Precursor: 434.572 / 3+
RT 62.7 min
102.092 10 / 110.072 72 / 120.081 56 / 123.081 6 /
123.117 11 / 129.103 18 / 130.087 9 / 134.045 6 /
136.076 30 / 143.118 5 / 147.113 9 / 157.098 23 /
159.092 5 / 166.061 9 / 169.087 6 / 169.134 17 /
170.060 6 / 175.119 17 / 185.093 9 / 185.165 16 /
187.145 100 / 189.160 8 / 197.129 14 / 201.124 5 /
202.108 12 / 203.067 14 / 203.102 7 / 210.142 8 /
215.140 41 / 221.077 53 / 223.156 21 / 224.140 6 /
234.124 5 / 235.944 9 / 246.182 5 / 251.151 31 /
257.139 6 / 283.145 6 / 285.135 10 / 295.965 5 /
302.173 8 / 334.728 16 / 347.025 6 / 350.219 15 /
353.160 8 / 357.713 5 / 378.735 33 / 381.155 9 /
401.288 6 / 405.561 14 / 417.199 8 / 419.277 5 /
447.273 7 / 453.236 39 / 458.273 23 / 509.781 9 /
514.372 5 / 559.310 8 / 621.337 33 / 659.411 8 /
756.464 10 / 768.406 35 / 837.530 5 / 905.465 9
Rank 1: SPVLHFYVRPS 0.99
PTMs: none
Calculated mass: 1300.6928 Da
Cleavages seen: 8 of 10
Source protein: Phosphoribosylformylglycinamidine synthase (PFAS, O15067)
Order not fixed by the main ion series: V8-R9, P10-S11
Annotated peaks:
| m/z | ion |
|---|---|
| 110.072 | immonium H |
| 120.081 | immonium F |
| 136.076 | immonium Y |
| 157.098 | a2 |
| 185.093 | b2 |
| 203.102 | y2 |
| 350.219 | internal VLH |
| 405.561 | y10^3 |
| 447.273 | internal PVLH |
| 453.236 | y7^2 |
| 458.273 | y4 |
| 509.781 | y8^2 |
| 559.310 | y9^2 |
| 621.337 | y5 |
| 768.406 | y6 |
| 905.465 | y7 |

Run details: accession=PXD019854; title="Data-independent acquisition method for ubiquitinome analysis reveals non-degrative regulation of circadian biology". organism=Homo sapiens. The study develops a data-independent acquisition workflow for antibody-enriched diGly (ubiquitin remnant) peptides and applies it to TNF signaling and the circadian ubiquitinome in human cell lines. For digestion, trypsin was used. Setup: Q Exactive, HCD.